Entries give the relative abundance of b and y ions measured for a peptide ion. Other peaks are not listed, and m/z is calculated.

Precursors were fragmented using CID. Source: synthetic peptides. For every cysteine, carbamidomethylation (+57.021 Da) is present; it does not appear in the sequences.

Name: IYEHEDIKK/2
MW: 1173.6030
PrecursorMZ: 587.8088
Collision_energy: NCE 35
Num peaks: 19
275.208 9 y2
277.155 22 b2
385.214 11 y6^2
388.292 58 y3
406.197 6 b3
449.735 30 y7^2
450.709 2 b7^2
503.319 20 y4
514.756 14 b8^2
531.267 76 y8^2
543.256 18 b4
632.361 24 y5
672.299 15 b5
769.420 59 y6
787.326 100 b6
898.463 62 y7
900.410 64 b7
1028.505 46 b8
1061.526 7 y8

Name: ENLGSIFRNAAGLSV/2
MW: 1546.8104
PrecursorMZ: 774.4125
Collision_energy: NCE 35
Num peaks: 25
318.202 1 y3
357.177 5 b3
375.224 3 y4
446.261 4 y5
517.298 1 y6
551.786 4 b10^2
587.304 2 b11^2
596.328 2 y12^2
614.314 3 b6
615.815 19 b12^2
631.341 3 y7
652.870 2 y13^2
672.357 100 b13^2
715.873 41 b14^2
787.442 7 y8
917.484 7 b8
934.510 12 y9
1031.527 3 b9
1047.595 3 y10
1102.564 13 b10
1134.627 2 y11
1173.601 26 b11
1191.648 5 y12
1230.623 8 b12
1343.707 9 b13

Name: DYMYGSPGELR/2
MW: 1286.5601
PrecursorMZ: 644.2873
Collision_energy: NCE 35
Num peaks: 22
279.098 29 b2
286.164 2 y5^2
288.203 12 y2
358.190 2 y7^2
410.138 39 b3
417.246 8 y3
439.722 4 y8^2
474.267 4 y4
505.242 37 y9^2
571.320 63 y5
573.201 43 b4
586.774 22 y10^2
630.223 29 b5
658.352 25 y6
715.373 100 y7
717.255 41 b6
814.308 4 b7
871.329 2 b8
878.437 75 y8
1000.372 8 b9
1009.477 16 y9
1113.456 4 b10

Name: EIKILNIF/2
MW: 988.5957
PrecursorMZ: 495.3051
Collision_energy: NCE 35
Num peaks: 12
166.086 100 y1
243.134 6 b2
279.170 41 y2
393.213 35 y3
412.766 31 b7^2
484.313 4 b4
506.297 6 y4
597.397 12 b5
619.381 8 y5
711.440 16 b6
747.476 22 y6
824.524 45 b7

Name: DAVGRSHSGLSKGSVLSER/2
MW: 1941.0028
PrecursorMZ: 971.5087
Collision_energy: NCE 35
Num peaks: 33
391.194 1 y3
499.262 4 b5
504.278 2 y4
586.294 2 b6
603.346 2 y5
626.823 1 b13^2
678.865 2 y13^2
690.378 2 y6
719.873 1 b15^2
722.381 3 y14^2
723.353 5 b7
747.400 9 y7
776.416 2 b16^2
800.432 3 y15^2
810.385 2 b8
828.942 2 y16^2
867.407 2 b9
875.495 9 y8
878.477 5 y17^2
884.453 9 b18^2
913.995 100 y18^2
962.527 21 y9
980.491 3 b10
1067.523 1 b11
1075.611 2 y10
1132.632 6 y11
1195.618 5 b12
1219.664 8 y12
1252.639 1 b13
1339.671 1 b14
1356.723 6 y13
1443.755 9 y14
1767.898 6 b18

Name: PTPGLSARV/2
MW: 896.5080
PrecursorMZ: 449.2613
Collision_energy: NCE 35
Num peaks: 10
199.108 26 b2
345.224 1 y3
350.211 100 y7^2
390.722 6 b8^2
400.735 6 y8^2
432.257 6 y4
466.266 2 b5
545.341 2 y5
602.362 3 y6
699.415 82 y7

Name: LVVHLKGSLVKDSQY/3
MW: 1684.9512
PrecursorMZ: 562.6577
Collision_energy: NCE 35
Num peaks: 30
182.081 7 y1
213.160 9 b2
312.228 1 b3
345.737 2 b6^2
370.185 2 y6^2
397.172 6 y3
417.763 5 b8^2
426.727 3 y7^2
449.287 8 b4
470.243 3 y8^2
474.305 14 b9^2
498.753 17 y9^2
512.199 1 y4
523.840 12 b10^2
587.887 2 b11^2
619.343 12 y11^2
640.294 9 y5
645.401 9 b12^2
687.872 67 y12^2
688.917 10 b13^2
690.466 3 b6
737.407 100 y13^2
739.362 12 y6
747.488 2 b7
752.946 38 b14^2
786.941 8 y14^2
834.520 5 b8
852.446 2 y7
996.500 3 y9
1046.672 2 b10

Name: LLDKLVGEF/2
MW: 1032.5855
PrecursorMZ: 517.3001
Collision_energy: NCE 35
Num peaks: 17
166.086 24 y1
227.175 30 b2
295.129 2 y2
342.202 5 b3
352.150 24 y3
434.761 10 b8^2
451.219 37 y4
460.758 6 y8^2
470.297 6 b4
564.303 2 y5
583.381 10 b5
682.450 62 b6
692.398 5 y6
739.471 6 b7
807.425 100 y7
868.514 52 b8
920.509 6 y8

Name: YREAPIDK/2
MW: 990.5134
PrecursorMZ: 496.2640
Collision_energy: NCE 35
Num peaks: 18
147.113 11 y1
260.629 1 b4^2
262.140 45 y2
309.156 10 b5^2
320.172 5 b2
365.698 2 b6^2
375.224 4 y3
414.732 4 y7^2
423.211 7 b7^2
449.214 15 b3
472.277 18 y4
520.251 30 b4
543.314 11 y5
617.304 6 b5
672.356 9 y6
730.388 96 b6
828.457 2 y7
845.415 100 b7

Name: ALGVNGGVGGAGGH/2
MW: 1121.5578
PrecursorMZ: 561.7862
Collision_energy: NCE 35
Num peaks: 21
185.128 7 b2
213.098 1 y2
242.150 14 b3
270.120 6 y3
341.157 19 y4
398.178 12 y5
441.215 4 y11^2
455.200 59 y6
469.726 35 y12^2
512.283 3 b6
526.268 6 y13^2
554.268 7 y7
569.304 1 b7
611.290 17 y8
668.311 50 y9
725.394 3 b9
782.416 100 b10
853.453 3 b11
881.422 5 y11
938.444 28 y12
967.496 2 b13

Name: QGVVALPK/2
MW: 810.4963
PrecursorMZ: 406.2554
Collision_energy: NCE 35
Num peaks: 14
147.113 3 y1
186.087 2 b2
244.166 57 y2
264.181 3 y5^2
285.156 10 b3
313.715 4 y6^2
357.250 96 y3
384.224 2 b4
428.287 100 y4
455.261 1 b5
527.355 34 y5
568.345 3 b6
626.424 6 y6
683.445 3 y7

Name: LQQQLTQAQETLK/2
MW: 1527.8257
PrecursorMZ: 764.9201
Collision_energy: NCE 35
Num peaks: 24
242.150 10 b2
260.197 3 y2
361.245 12 y3
370.208 12 b3
490.287 24 y4
498.267 12 b4
516.290 2 y9^2
611.351 42 b5
618.346 31 y5
644.349 48 y11^2
689.383 47 y6
708.378 7 y12^2
712.399 13 b6
817.441 40 y7
840.457 17 b7
911.495 13 b8
918.489 100 y8
1031.573 40 y9
1039.553 13 b9
1159.632 34 y10
1168.596 12 b10
1269.643 6 b11
1287.690 37 y11
1382.727 7 b12

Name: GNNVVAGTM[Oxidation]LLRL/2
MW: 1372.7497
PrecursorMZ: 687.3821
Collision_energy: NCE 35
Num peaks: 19
288.203 10 y2
381.731 2 y6^2
385.183 3 b4
401.287 4 y3
484.251 11 b5
514.371 4 y4
555.289 4 b6
601.850 2 y11^2
612.310 15 b7
621.835 100 b12^2
658.871 3 y12^2
661.407 5 y5
762.454 4 y6
819.476 22 y7
860.393 2 b9
890.513 49 y8
973.477 5 b10
989.581 4 y9
1086.561 9 b11

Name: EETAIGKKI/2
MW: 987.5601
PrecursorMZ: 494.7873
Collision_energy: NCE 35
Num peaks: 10
259.092 29 b2
260.197 29 y2
365.193 86 b7^2
429.240 100 b8^2
430.266 43 y8^2
445.313 57 y4
558.397 14 y5
729.378 57 b7
730.482 57 y7
857.473 14 b8